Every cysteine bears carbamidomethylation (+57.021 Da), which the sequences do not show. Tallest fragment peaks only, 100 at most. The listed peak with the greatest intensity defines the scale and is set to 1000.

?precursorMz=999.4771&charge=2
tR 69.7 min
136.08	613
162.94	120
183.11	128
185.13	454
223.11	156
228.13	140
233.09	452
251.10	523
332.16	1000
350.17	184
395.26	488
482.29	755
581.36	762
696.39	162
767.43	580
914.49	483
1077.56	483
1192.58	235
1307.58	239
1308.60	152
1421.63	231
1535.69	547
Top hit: YSVLNNDDYFADVSPLR[Label:13C(6)15N(4)]
How sure: 99%
Calculated mass: 1996.9406 Da | Intensity explained: 93% | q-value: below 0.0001 | Precursor neutral mass: 1996.940 Da
Ion assignments: 332.16: b3-H2O, 581.36: y5, 482.29: y4, 136.08: imm. Y, 767.43: y7, 1535.69: y13, 251.10: b2, 395.26: y3, 914.49: y8, 1077.56: y9, 185.13: y1, 233.09: b2-H2O, 1192.58: y10, 1421.63: y12, 350.17: b3, 696.39: y6, 223.11: a2, 228.13: LN internal

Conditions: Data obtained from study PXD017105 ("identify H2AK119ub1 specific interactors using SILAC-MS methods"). Taxon: Homo sapiens. The study seeks nuclear proteins that bind specifically to nucleosomes carrying H2A lysine 119 monoubiquitination. Immobilised unmodified H2A or H2AK119ub1 mononucleosomes were incubated with SILAC light or heavy 293T nuclear extracts, and the pull-downs were combined and analysed in forward and label-swapped reverse experiments, each in duplicate. Conditions of this sample: strain: HEK293T; material: nuclear extract pull-down; extract: mononucleosome pull-down, in-gel digest; bait: H2AK119ub1 mononucleosome and unmodified H2A mononucleosome mixed. Cleavage enzyme: trypsin. MS instrument: Q Exactive | fragmentation: HCD.